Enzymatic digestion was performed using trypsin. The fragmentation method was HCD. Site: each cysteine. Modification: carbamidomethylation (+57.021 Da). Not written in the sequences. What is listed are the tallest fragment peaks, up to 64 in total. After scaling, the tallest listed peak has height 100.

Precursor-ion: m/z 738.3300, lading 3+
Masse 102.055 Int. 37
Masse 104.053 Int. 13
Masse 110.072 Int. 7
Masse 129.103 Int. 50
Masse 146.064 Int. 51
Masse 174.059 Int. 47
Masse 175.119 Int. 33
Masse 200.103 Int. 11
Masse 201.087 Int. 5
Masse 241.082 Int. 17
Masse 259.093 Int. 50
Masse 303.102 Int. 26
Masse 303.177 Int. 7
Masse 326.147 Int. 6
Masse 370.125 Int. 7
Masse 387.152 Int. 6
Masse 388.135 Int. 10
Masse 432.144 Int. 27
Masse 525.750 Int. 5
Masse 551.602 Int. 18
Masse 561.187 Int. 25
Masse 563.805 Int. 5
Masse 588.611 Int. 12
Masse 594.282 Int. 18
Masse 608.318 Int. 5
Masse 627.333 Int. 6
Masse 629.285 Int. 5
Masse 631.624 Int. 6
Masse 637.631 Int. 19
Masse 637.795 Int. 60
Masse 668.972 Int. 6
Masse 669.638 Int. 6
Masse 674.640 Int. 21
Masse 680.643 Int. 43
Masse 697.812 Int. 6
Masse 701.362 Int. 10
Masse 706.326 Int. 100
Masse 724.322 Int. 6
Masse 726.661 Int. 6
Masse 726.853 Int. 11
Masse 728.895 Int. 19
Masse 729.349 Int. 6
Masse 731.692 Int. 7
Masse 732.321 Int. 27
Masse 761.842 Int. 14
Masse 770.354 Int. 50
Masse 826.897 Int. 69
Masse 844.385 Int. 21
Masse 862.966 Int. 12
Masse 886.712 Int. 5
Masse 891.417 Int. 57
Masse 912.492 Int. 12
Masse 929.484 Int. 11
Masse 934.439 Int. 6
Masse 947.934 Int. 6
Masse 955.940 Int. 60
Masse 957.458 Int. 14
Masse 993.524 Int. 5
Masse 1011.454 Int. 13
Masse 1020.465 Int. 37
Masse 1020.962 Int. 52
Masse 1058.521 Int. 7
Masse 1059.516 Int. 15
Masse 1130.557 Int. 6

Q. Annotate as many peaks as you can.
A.
102.06,imm E
104.05,imm M
110.07,imm H
146.06,a1
174.06,b1
175.12,y1
241.08,internal-EE-H2O
259.09,internal-EE
303.10,b2
370.13,internal-EEE-H2O
388.14,internal-EEE
432.14,b3
525.75,y8++
561.19,b4
594.28,y9++
629.29,y10-NH3++
637.63,y15+++
637.80,y10++
680.64,y16+++
697.81,y11-NH3++
706.33,y11++
732.32,parent-H2O+++
761.84,y12-NH3++
770.35,y12++
826.90,y13++
891.42,y14++
955.94,y15++
1011.45,y16-H2O++
1020.47,y16++
1020.96,y16++ iso1

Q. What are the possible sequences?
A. (+42.01)-MEEELQHSHCVNCVSRR, 99%